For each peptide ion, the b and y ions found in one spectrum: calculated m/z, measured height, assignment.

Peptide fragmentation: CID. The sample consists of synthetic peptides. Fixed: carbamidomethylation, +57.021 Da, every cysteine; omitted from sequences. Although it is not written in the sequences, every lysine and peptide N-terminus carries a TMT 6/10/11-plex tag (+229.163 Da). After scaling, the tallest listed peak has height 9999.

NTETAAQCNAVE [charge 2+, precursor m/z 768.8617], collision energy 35
(247.129,357) [y2]|(432.209,357) [y4]|(445.261,357) [b2]|(574.303,1785) [b3]|(592.240,1429) [y5]|
(675.351,714) [b4]|(720.298,1785) [y6]|(746.388,9999) [b5]|(791.335,1429) [y7]|(817.425,2142) [b6]|
(862.372,357) [y8]|(945.484,2500) [b7]|(963.420,1071) [y9]|(1105.515,714) [b8]|(1219.557,357) [b9]|
(1290.595,1429) [b10]

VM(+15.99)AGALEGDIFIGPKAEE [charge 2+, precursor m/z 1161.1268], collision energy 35
(329.239,200) [b1]|(476.274,400) [b2]|(547.311,400) [b3]|(604.333,300) [b4]|(674.372,200) [y10++]|
(675.370,900) [b5]|(702.882,200) [y11++]|(705.398,900) [y4]|(788.454,1100) [b6]|(802.451,2600) [y5]|
(859.472,9999) [y6]|(917.496,2500) [b7]|(923.493,200) [y16++]|(972.556,2700) [y7]|(974.518,600) [b8]|
(987.560,1800) [b15++]|(997.011,300) [y17++]|(1023.079,1700) [b16++]|(1087.600,4199) [b17++]|(1089.545,3999) [b9]|
(1119.625,5297) [y8]|(1202.629,1700) [b10]|(1232.709,5800) [y9]|(1347.736,600) [y10]|(1349.697,1899) [b11]|
(1404.757,3601) [y11]|(1462.781,3899) [b12]|(1519.803,1000) [b13]|(1533.800,1400) [y12]|(1616.856,600) [b14]|
(1646.884,900) [y13]|(1717.921,200) [y14]|(1774.943,900) [y15]|(1845.980,600) [y16]|(1993.015,500) [y17]

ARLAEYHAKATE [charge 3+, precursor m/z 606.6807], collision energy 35
(229.158,400) [b2++]|(249.108,600) [y2]|(301.207,500) [b1]|(321.218,400) [b4++]|(385.740,3601) [b5++]|
(443.253,1700) [y6++]|(457.308,400) [b2]|(467.271,1300) [b6++]|(524.785,9999) [y7++]|(535.801,2900) [b7++]|
(570.393,200) [b3]|(571.319,3601) [b8++]|(589.306,1600) [y8++]|(624.825,300) [y9++]|(641.430,300) [b4]|
(677.403,2800) [y4]|(681.367,200) [y10++]|(748.440,4599) [y5]|(749.948,2500) [b9++]|(759.417,700) [y11++]|
(770.472,2800) [b5]|(785.467,700) [b10++]|(885.499,1000) [y6]|(933.536,1000) [b6]|(1048.562,700) [y7]|
(1070.594,300) [b7]